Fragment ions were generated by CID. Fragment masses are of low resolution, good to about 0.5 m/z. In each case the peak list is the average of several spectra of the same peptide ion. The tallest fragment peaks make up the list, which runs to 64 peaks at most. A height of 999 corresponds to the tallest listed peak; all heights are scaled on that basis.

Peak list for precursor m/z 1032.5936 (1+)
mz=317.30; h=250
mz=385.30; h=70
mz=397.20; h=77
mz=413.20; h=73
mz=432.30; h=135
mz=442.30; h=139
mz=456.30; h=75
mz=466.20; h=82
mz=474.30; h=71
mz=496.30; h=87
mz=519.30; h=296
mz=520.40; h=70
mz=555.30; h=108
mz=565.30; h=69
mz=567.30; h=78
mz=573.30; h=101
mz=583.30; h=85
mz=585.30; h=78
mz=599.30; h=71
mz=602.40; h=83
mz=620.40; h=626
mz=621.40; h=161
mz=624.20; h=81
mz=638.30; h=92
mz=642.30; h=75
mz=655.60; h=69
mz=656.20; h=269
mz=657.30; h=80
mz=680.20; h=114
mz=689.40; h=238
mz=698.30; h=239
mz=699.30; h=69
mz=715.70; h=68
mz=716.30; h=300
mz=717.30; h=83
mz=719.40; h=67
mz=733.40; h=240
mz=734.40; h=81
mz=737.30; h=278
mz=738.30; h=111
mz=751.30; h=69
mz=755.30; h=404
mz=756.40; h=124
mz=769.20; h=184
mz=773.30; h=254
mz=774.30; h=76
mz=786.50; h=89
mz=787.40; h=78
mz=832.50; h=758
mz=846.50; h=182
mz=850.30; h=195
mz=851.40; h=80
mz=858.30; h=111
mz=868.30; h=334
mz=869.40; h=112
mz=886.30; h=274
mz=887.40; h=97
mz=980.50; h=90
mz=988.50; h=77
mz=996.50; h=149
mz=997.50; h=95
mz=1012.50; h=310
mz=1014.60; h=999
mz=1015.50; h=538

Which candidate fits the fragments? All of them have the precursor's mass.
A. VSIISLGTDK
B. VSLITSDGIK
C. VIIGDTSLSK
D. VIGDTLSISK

Best fit: B
How many b and y ions does each candidate match? 5 for A, 10 for B, 2 for C and 3 for D.

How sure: near certain, 99%
Peak identities: y3 = 317.30; y4 = 432.30; b5-H2O = 496.30; y5 = 519.30; y5 iso1 = 520.40; a6 = 573.30; b6-H2O = 583.30; y6-H2O = 602.40; y6 = 620.40; y6 iso1 = 621.40; b7-H2O = 698.30; b7-H2O iso1 = 699.30; b7 = 716.30; b7 iso1 = 717.30; y7 = 733.40; y7 iso1 = 734.40; b8-H2O = 755.30; b8-H2O iso1 = 756.40; b8 = 773.30; b8 iso1 = 774.30; y8 = 846.50; b9-H2O = 868.30; b9-H2O iso1 = 869.40; b9 = 886.30; b9 iso1 = 887.40; precursor-H2O = 1014.60